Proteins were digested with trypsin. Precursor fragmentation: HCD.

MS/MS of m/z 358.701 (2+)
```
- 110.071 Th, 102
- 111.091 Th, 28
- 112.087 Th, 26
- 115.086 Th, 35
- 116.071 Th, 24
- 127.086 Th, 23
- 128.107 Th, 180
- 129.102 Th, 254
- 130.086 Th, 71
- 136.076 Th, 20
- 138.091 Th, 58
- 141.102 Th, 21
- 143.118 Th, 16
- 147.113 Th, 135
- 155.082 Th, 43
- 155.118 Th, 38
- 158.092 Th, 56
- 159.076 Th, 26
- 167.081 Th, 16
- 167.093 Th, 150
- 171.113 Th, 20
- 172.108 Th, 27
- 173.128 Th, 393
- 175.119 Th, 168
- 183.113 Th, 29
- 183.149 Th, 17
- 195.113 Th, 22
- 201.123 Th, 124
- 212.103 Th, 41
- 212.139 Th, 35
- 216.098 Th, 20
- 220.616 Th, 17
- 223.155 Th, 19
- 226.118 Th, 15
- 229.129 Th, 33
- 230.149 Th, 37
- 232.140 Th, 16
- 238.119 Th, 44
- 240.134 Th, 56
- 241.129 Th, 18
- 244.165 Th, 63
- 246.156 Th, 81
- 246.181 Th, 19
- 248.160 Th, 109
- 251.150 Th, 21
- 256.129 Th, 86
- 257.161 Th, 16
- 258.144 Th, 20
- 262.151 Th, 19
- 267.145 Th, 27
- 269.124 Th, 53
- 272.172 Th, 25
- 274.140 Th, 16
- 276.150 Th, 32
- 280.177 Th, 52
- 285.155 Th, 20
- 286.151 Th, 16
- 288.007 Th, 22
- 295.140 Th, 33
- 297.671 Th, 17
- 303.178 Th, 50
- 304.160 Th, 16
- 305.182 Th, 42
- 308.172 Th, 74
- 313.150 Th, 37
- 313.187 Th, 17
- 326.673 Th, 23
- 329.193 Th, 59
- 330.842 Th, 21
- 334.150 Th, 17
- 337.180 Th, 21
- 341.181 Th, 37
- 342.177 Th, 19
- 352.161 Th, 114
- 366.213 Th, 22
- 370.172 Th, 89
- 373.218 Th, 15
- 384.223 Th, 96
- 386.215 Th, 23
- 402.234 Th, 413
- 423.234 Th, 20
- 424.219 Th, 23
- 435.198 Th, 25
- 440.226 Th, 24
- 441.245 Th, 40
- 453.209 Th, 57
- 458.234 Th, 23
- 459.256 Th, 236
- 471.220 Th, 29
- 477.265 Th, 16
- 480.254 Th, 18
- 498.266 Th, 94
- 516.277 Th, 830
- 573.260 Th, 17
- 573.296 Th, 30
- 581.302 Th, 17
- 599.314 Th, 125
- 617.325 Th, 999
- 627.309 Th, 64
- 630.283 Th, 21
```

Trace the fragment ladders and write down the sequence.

The precursor is at m/z 358.701, its charge is 2+, and its neutral mass is 715.387 Da.

y series read C-terminus first; origin at water plus a proton (19.018):
y1 147.113: +128.095 = K
y2 248.160: +101.047 = T
y3 305.182: +57.022 = G
y4 402.234: +97.052 = P
y5 459.256: +57.022 = G
y6 516.277: +57.021 = G
y7 617.325: +101.048 = T
Subtract the last y ion from the whole peptide (MH+): 99.07 = V

Here is the b series, read from the N-terminus and starting from a proton (1.007):
b2 201.123: +200.116 = a gap, perhaps L/I + S, or T + V
b3 258.144: +57.021 = G

Peptide match VTGGPGTK; calc. mass 715.386 Da.

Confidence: high
Marked peaks:
y1 147.113
y2 248.160
y3 305.182
y4 402.234
y5 459.256
y6 516.277
y7 617.325
b2 201.123
b3 258.144
y1-H2O 129.102
y1-NH3 130.086
y4-H2O 384.223
y5-H2O 441.245
y6-H2O 498.266
y7-H2O 599.314
b2-H2O 183.113
b3-H2O 240.134
a2 173.128
a3 230.149
int(GP-CO) 127.086
int(GP) 155.082
int(TG) 159.076
int(GGP) 212.103
int(TGG) 216.098
int(PGT-H2O) 238.119
int(PGT) 256.129
int(GGPG) 269.124
int(TGGP) 313.150